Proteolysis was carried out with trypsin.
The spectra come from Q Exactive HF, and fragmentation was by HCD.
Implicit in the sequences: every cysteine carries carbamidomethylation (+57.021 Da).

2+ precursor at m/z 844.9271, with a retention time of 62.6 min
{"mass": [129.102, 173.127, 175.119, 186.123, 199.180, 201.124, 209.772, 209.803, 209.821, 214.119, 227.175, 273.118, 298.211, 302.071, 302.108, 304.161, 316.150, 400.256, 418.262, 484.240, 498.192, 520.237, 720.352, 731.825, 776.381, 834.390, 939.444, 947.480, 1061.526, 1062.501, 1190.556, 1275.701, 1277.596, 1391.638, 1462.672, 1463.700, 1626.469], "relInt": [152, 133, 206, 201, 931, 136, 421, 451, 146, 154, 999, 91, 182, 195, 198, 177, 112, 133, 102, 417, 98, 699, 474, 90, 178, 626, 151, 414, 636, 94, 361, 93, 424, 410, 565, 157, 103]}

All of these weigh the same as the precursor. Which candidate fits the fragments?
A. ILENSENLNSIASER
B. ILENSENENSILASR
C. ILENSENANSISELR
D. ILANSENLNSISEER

D.

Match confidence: almost certain
What each peak is: 173.127 is internal SI-CO; 175.119 is y1; 199.180 is a2; 201.124 is internal SI; 227.175 is b2; 273.118 is internal ANS; 298.211 is b3; 304.161 is y2; 520.237 is y4; 720.352 is y6; 834.390 is y7; 947.480 is y8; 1061.526 is y9; 1190.556 is y10; 1277.596 is y11; 1391.638 is y12; 1462.672 is y13